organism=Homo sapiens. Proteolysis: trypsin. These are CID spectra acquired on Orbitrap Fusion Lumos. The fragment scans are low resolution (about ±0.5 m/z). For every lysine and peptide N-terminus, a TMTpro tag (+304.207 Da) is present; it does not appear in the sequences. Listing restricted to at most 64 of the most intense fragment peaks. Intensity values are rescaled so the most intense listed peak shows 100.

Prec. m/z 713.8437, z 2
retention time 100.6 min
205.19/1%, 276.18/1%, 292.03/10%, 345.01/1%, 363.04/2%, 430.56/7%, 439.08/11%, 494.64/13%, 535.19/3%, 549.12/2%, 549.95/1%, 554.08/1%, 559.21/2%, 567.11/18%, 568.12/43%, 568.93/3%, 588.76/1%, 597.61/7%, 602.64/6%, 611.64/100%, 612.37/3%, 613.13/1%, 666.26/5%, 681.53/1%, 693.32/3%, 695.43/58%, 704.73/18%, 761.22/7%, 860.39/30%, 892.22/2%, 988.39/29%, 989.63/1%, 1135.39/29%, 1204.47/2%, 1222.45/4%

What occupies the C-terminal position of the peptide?
W (tryptophan).

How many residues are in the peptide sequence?
The peptide is 9 residues long.

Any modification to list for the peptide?
No modification to report.

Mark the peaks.
mz,ion
292.03,y2
439.08,y3
567.11,y4
666.26,y5
535.19,b2
761.22,b4
860.39,b5
988.39,b6
1135.39,b7
1222.45,b8
549.12,y4-H2O
1204.47,b8-H2O
704.73,p-H2O++

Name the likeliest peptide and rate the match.
DDPEVQFSW
Match confidence: 99%

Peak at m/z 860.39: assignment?
m/z 860.39 = b5; the first 5 residues (DDPEV), charge 1+.

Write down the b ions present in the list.
b2, b4, b5, b6, b7 and b8.